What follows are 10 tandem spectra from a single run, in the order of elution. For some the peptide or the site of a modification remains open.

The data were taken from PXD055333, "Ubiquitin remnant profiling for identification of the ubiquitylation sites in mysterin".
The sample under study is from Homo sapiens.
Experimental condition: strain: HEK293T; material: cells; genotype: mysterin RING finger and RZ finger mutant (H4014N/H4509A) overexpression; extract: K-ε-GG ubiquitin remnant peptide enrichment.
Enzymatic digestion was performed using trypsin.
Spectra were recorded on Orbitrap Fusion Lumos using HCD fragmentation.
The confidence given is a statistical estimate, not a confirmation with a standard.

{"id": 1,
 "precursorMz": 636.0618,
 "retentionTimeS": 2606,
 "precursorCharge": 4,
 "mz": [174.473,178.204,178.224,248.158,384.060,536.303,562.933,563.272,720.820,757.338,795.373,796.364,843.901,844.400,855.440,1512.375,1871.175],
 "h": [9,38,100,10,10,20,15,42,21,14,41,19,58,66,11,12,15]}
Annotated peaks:
248.16 → y(2)
562.93 → y(13)^3
795.37 → y(12)^2
843.90 → y(13)^2
844.40 → y(13)^2 13C
855.44 → b(8)
First choice: MKQPPATTPPFK(+114.04)THC(+57.02)QEAETK - 55%

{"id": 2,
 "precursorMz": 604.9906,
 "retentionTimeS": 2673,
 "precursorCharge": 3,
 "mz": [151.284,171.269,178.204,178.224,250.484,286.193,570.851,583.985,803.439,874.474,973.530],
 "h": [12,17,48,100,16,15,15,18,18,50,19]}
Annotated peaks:
803.44 → y(6)
874.47 → y(7)
973.53 → y(8)
First choice: VKDASPNQVAEK(+114.04)VASR - 60%

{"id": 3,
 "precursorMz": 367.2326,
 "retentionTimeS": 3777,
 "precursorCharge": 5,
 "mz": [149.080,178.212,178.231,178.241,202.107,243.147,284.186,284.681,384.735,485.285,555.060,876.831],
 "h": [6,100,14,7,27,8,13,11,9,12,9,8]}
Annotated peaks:
384.74 → b(6)^2
First choice: K(+114.04)VRRGGKPSPVLKPAK - 30%; alternatively KVRRGGKPSPVLK(+114.04)PAK - 15%; alternatively KVRRGGKPSPVLKPAK(+114.04) - 10%; alternatively KVRRGGK(+114.04)PSPVLKPAK - 10%
Positional isomers that this scan does not fully resolve.

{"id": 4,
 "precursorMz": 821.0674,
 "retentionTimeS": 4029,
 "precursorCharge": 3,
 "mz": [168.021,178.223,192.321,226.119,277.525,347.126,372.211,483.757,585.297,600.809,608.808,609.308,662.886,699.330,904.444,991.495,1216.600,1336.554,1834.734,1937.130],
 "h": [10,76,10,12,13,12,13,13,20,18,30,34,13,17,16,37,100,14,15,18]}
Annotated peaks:
226.12 → internal-PQ
483.76 → b(9)-H2O^2
585.30 → b(5)
608.81 → y(11)^2
609.31 → y(11)^2 13C
699.33 → b(6)
904.44 → y(8)
991.50 → y(9)
1216.60 → y(11)
First choice: DK(+114.04)GGINLTATC(+57.02)PQSELDAETVK - 60%

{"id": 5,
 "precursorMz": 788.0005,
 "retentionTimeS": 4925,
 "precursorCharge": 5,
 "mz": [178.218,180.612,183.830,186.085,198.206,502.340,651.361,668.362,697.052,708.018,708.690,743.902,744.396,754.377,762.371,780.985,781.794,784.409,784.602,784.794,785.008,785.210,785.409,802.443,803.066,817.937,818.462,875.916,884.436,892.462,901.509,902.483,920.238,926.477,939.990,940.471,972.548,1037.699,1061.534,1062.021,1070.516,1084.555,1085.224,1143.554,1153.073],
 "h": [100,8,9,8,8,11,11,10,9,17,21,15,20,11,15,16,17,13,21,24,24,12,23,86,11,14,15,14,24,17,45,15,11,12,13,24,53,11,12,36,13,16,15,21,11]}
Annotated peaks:
502.34 → y(4)
651.36 → y(11)^2
668.36 → b(6)-H2O
743.90 → y(13)^2
784.41 → b(14)^2
784.60 → precursor-NH3^5
785.41 → y(7)-NH3
802.44 → y(7)
901.51 → y(8)
939.99 → b(17)-H2O^2
940.47 → b(17)-NH3^2
972.55 → y(9)
1061.53 → b(19)-H2O^2
1062.02 → b(19)-NH3^2
1143.55 → b(20)-NH3^2
First choice: QMLQGKPLADTMRPDTLQDYFGQSK(+114.04)AVGQDTLLR - 90%
Protein: ATPase WRNIP1 (WRNIP1, Q96S55) | Residues the ladder does not order: Q1-P14, D15-F21, G22-Q23, S24-K25, G28-D30, T31-R34

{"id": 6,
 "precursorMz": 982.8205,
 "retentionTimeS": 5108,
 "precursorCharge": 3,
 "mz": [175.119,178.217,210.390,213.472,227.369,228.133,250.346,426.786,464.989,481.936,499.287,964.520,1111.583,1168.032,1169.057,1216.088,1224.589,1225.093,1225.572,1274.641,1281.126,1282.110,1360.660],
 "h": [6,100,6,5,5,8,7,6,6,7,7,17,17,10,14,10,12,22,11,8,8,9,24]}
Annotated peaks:
175.12 → y(1)
228.13 → b(2)
499.29 → b(5)
964.52 → y(7)
1111.58 → y(8)
1168.03 → y(17)^2
1216.09 → y(18)-NH3^2
1224.59 → y(18)^2
1225.09 → y(18)^2 13C
1274.64 → y(9)
1281.13 → y(19)^2
First choice: LNSAIIYDRDFSYNYFGFK(+114.04)TLER - 90%
Protein: Ribonucleoside-diphosphate reductase large subunit (RRM1, P23921) | Residues the ladder does not order: L1-N2, S3-A4, Y7-N14, G17-E22

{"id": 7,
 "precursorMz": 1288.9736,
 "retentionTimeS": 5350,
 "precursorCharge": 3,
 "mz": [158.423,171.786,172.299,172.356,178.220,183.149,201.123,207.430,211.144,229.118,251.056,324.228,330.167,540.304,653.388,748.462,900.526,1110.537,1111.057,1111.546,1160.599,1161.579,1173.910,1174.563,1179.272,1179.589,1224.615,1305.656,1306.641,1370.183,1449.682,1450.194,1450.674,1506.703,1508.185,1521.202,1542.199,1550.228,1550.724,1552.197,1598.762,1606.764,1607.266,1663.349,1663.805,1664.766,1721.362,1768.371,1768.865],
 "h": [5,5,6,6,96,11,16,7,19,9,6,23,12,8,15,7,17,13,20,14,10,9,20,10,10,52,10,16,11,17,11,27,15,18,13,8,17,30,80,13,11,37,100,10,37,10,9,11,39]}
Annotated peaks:
201.12 → a(2)
229.12 → b(2)
324.23 → internal-PLI
330.17 → b(3)
540.30 → b(5)
653.39 → b(6)
748.46 → b(7)-H2O
900.53 → y(6)
1110.54 → y(17)^2
1305.66 → y(20)^2
1449.68 → y(22)^2
1450.19 → y(22)^2 13C
1506.70 → y(23)^2
1550.23 → y(24)^2
1550.72 → y(24)^2 13C
1606.76 → y(25)^2
1607.27 → y(25)^2 13C
1768.37 → y(28)^2
1768.87 → y(28)^2 13C
First choice: DLTPLILSNC(+57.02)QYQVEEGRETVQEFDLEK(+114.04)IQR - 90%
Protein: E3 ubiquitin-protein ligase RNF213 (RNF213, Q63HN8) | Residues the ladder does not order: D1-L2, P4-L5, C10-Q11, Y12-V14, E15-D25, L26-R31

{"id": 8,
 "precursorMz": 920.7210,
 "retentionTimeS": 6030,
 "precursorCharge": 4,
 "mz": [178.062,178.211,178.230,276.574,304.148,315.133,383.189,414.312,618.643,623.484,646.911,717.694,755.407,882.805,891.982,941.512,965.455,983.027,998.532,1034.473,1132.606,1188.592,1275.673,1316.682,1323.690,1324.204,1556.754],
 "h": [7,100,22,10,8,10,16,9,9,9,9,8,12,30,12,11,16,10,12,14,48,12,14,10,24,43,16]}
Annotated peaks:
755.41 → y(18)^3
882.81 → y(22)^3
891.98 → y(13)^2
941.51 → y(14)^2
1034.47 → b(10)
1132.61 → y(18)^2
1188.59 → y(19)-NH3^2
1323.69 → y(22)^2
1556.75 → y(11)
First choice: ITFTGEADQAPGVEPGDIVLLLQEK(+114.04)EHEVFQR - 60%

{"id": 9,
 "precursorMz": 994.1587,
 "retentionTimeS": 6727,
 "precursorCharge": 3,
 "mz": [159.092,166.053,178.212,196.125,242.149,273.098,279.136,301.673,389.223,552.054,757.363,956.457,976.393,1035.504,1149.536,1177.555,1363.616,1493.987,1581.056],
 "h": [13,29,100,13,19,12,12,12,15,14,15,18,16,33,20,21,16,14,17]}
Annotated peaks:
159.09 → immonium W
166.05 → y(1)
242.15 → b(3)
279.14 → y(2)
389.22 → b(4)
757.36 → internal-PNK(+114.04)MAT
1035.50 → y(8)
1149.54 → y(9)
1177.56 → b(11)
1363.62 → b(12)
First choice: GLAFIQDPDGYWIEILNPNK(+114.04)MATLM(+15.99) - 90%
Protein: Lactoylglutathione lyase (GLO1, Q04760) | Residues the ladder does not order: G1-A3, I5-Y11, I13-L16, P18-T23

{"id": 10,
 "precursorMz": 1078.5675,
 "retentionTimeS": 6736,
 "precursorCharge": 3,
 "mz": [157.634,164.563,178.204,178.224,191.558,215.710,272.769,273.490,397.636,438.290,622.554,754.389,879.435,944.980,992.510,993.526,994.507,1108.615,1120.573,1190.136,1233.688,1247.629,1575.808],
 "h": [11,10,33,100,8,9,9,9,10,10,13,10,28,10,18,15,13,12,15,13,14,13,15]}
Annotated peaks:
879.44 → y(8)
992.51 → y(9)
1120.57 → y(10)
1247.63 → b(9)
1575.81 → y(14)
First choice: (-17.03)-QLFK(+114.04)ELYIDPSKVDNLLQLGFTAQEAR - 45%; alternatively (-17.03)-QLFKELYIDPSK(+114.04)VDNLLQLGFTAQEAR - 10%
Positional isomers that this scan does not fully resolve.